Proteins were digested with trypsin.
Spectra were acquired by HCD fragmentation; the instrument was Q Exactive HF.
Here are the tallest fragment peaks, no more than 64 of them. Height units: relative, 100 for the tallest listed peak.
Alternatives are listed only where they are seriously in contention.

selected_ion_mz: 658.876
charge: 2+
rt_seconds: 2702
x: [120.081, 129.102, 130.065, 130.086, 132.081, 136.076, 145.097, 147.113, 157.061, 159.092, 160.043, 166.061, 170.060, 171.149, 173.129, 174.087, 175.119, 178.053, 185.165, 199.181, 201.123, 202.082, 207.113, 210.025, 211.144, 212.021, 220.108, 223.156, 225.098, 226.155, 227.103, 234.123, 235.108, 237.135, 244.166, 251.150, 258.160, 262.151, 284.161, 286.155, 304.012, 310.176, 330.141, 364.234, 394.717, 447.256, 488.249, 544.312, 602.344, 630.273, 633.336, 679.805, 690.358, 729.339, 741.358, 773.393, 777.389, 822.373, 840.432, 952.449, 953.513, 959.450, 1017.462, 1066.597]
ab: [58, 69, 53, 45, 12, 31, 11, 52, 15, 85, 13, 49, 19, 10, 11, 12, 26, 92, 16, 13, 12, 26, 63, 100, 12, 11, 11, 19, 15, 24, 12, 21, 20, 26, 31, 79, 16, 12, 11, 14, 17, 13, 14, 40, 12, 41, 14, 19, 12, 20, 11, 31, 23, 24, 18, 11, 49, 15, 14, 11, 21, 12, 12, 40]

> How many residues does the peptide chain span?
Number of residues: 11.

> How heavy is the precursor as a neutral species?
Subtract 1.00728 from the m/z and multiply the result by 2: 1315.737 Da.

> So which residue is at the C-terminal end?
Lysine (K).

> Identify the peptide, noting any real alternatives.
IHLLVSSFC(cam)LK, 99%

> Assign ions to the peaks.
120.081 → imm F
129.102 → y1-H2O
130.086 → y1-NH3
147.113 → y1
223.156 → a2
251.150 → b2
364.234 → b3
741.358 → y6
840.432 → y7
953.513 → y8
1066.597 → y9

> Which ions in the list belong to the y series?
y1, y6, y7, y8 and y9.

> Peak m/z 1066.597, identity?
m/z: 1066.597 | Ion: y9 | Description: the last 9 residues (LLVSSFCLK), charge 1+

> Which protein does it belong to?
NACHT, LRR and PYD domains-containing protein 14 (NLRP14, Q86W24), residues 613 to 623.